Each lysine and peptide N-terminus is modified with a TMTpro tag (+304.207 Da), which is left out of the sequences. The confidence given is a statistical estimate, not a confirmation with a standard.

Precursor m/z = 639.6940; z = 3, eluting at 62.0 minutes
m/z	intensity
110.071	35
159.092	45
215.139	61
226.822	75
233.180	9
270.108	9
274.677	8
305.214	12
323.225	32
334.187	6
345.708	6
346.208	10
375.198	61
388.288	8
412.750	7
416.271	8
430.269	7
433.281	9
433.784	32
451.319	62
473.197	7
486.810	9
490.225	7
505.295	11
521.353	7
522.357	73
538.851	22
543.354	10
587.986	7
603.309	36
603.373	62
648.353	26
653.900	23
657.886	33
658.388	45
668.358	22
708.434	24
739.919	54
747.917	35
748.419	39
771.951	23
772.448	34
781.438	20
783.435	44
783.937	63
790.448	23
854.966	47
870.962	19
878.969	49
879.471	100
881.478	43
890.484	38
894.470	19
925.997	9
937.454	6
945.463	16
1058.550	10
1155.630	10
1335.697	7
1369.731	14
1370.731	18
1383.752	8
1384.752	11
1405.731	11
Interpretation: SRPTIIINDLDAER
Certainty: 90%
Modified residues: only the fixed ones
Theoretical neutral mass: 1916.0652 Da
Intensity explained: 17%
Bond coverage: 7 of 13
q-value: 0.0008
Neutral mass: 1916.060 Da
Order not shown by the fragments: S1-R2, P3-I5, N8-D9, A12-R14
Fragment annotation:
110.071	35	none
159.092	45	none
215.139	61	none
226.822	75	none
233.180	9	none
270.108	9	none
274.677	8	b2^2
305.214	12	tag ion
323.225	32	none
334.187	6	none
345.708	6	none
346.208	10	none
375.198	61	y3
388.288	8	none
412.750	7	none
416.271	8	none
430.269	7	b5^2
433.281	9	none
433.784	32	none
451.319	62	none
473.197	7	y4-NH3
486.810	9	b6^2
490.225	7	y4
505.295	11	none
521.353	7	none
522.357	73	none
538.851	22	none
543.354	10	b7^2
587.986	7	none
603.309	36	y5
603.373	62	none
648.353	26	none
653.900	23	none
657.886	33	b9^2
658.388	45	b9^2 13C
668.358	22	none
708.434	24	none
739.919	54	none
747.917	35	none
748.419	39	none
771.951	23	none
772.448	34	none
781.438	20	none
783.435	44	none
783.937	63	none
790.448	23	none
854.966	47	none
870.962	19	none
878.969	49	none
879.471	100	none
881.478	43	none
890.484	38	none
894.470	19	none
925.997	9	none
937.454	6	none
945.463	16	y8
1058.550	10	y9
1155.630	10	none
1335.697	7	none
1369.731	14	y12
1370.731	18	y12 13C
1383.752	8	none
1384.752	11	none
1405.731	11	none

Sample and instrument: Digestion of the proteins employed trypsin. Tandem mass spectra were obtained on Orbitrap Fusion Lumos.